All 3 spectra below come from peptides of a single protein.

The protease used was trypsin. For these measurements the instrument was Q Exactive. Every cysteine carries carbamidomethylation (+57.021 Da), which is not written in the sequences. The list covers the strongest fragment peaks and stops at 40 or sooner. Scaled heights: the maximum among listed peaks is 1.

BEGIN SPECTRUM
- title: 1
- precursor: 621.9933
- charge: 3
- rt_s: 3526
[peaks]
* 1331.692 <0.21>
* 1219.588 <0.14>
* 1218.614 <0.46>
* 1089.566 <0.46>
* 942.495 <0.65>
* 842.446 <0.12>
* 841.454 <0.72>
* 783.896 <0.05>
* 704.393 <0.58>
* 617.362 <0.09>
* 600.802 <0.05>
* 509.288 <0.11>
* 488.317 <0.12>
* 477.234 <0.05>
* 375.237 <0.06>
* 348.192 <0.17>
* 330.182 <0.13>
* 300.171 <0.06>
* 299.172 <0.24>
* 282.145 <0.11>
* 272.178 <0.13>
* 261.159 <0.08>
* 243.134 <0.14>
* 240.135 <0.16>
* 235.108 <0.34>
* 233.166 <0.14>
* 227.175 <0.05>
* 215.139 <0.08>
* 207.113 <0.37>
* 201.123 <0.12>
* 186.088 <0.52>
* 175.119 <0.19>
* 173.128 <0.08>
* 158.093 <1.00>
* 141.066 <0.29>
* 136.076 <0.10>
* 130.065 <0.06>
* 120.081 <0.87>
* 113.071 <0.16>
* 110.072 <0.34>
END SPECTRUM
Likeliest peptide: NALSFLEFTHSEITVR 99%
Interpreted peaks: Imm-H 110.07; Imm-F 120.08; a2 158.09; internal-LS-CO 173.13; y1 175.12; b2 186.09; internal-LS 201.12; internal-SF-CO 207.11; internal-IT 215.14; internal-FL-CO 233.17; internal-SF 235.11; internal-LE 243.13; internal-FL 261.16; b3-NH3 282.15; b3 299.17; internal-LSF-H2O 330.18; internal-LSF 348.19; y3 375.24; internal-SFLE 477.23; y4 488.32; y10-H2O 2+ 600.80; y5 617.36; y6 704.39; y7 841.45; y8 942.50; y9 1089.57; y10 1218.61; y11 1331.69

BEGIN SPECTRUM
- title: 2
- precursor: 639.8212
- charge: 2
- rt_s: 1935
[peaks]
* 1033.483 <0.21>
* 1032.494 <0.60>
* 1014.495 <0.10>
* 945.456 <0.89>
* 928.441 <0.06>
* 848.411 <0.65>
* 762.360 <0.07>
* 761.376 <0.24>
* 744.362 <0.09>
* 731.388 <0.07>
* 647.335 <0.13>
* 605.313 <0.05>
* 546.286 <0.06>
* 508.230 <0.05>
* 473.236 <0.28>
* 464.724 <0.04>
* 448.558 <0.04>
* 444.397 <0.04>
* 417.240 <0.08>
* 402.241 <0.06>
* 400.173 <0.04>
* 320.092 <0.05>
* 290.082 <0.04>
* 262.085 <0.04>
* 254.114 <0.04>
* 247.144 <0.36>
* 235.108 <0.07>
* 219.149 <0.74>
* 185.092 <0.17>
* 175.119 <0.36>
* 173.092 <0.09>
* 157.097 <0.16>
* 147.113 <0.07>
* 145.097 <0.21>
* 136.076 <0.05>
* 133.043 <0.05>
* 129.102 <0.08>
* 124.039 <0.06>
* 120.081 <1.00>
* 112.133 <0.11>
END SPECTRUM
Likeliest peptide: VFSPSNTEIER 99%
Interpreted peaks: Imm-F 120.08; internal-SP-CO 157.10; y1 175.12; internal-SP 185.09; a2 219.15; internal-FS 235.11; b2 247.14; y3 417.24; y8-NH3 2+ 464.72; y8 2+ 473.24; y9-NH3 2+ 508.23; y4 546.29; y5 647.34; y6-NH3 744.36; y6 761.38; y7 848.41; y8-NH3 928.44; y8 945.46; y9-H2O 1014.50; y9 1032.49

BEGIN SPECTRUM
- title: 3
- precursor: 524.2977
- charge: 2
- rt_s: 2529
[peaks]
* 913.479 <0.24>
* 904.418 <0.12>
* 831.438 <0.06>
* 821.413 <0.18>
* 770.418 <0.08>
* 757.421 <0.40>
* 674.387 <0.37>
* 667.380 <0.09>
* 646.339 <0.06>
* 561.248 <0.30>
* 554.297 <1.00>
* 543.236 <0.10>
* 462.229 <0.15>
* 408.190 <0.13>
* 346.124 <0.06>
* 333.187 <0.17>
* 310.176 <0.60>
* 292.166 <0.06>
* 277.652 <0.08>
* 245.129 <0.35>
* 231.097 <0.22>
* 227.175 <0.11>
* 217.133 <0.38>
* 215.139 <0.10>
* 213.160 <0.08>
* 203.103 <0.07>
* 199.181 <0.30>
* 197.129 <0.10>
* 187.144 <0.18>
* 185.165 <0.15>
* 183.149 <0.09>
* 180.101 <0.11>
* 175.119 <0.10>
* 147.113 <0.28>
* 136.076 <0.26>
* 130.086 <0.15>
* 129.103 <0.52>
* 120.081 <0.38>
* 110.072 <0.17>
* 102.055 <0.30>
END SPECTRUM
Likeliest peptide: LLM[Oxidation]LVESAR 99%
Interpreted peaks: Imm-E 102.06; y1 175.12; a2 199.18; b2 227.18; y3 333.19; y4 462.23; y6 674.39; y7-CH4SO 757.42; y7 821.41
Looks chimeric with: KSSEEITEIPFYK (3+), giving y1 147.11; y2 310.18; y4 554.30; b5 561.25; y5 667.38; b8 904.42

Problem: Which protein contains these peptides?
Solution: Citrate lyase subunit beta (citE, S6A8Z0, Treponema pedis).

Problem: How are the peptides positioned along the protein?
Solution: NALSFLEFTHSEITVR (45-60), LLMLVESAR (116-124), VFSPSNTEIER (225-235).

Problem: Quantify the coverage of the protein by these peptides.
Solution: The coverage comes to 36 of 283 residues, or 13%.